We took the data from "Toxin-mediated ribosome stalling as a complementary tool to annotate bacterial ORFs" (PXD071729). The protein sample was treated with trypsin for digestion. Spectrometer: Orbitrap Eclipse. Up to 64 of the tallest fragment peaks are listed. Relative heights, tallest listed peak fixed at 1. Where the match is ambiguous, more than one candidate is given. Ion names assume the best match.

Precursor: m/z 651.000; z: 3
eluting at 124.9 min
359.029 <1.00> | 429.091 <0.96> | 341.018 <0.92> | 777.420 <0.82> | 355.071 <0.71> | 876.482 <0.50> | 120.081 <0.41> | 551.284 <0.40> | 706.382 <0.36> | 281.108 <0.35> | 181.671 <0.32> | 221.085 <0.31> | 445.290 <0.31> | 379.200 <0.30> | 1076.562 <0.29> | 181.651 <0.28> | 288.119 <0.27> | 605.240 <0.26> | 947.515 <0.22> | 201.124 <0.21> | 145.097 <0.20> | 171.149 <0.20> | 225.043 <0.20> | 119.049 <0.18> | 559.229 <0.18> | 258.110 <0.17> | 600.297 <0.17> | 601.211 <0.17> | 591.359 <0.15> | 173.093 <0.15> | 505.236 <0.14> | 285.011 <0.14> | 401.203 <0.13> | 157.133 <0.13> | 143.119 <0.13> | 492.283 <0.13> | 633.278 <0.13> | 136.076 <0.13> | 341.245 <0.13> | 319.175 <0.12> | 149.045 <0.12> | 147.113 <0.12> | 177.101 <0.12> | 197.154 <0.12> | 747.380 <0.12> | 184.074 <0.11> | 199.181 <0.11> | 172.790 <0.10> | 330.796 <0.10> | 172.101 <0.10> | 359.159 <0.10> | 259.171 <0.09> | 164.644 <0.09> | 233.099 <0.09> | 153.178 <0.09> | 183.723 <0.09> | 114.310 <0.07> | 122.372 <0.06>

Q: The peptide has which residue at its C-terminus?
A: Lysine (K)

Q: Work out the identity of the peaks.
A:
147.113	y1+
379.200	y3+
492.283	y4+
591.359	y5+
706.382	y6+
777.420	y7+
876.482	y8+
947.515	y9+
1076.562	y10+
173.093	b2+
288.119	b3+
401.203	b4+
600.297	b7+
747.380	b8+
145.097	a2+
120.081	imm F

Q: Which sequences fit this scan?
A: TADIAAGFQEAVADVLTMK 99%